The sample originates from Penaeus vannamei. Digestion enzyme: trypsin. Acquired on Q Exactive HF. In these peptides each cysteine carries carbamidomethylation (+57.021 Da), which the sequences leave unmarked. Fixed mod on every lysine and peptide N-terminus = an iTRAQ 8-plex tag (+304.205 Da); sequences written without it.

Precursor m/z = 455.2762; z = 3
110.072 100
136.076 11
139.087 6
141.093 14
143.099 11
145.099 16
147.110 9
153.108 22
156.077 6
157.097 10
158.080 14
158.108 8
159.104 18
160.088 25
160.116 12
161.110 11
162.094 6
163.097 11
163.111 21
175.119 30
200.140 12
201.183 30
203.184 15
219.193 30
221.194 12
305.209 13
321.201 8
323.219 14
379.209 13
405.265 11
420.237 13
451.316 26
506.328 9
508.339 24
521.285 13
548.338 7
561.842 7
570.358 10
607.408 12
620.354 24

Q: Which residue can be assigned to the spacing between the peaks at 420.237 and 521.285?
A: The spacing of 101.048 matches threonine (T), whose residue mass is 101.048.

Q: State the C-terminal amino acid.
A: K = lysine.

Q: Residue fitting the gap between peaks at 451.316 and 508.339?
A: Peak-to-peak difference 57.023; matches glycine (G), residue mass 57.021.

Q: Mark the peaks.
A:
* 451.316 = y1 +K
* 508.339 = y2 +G
* 607.408 = y3 +V
* 420.237 = b1 +N[Deamidated]
* 521.285 = b2 +T
* 620.354 = b3 +V
* 379.209 = b4++ +H
* 110.072 = imm(H)
* 305.209 = tag ion

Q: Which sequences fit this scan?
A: N[Deamidated]TVHVGK
Certainty: near certain, 99%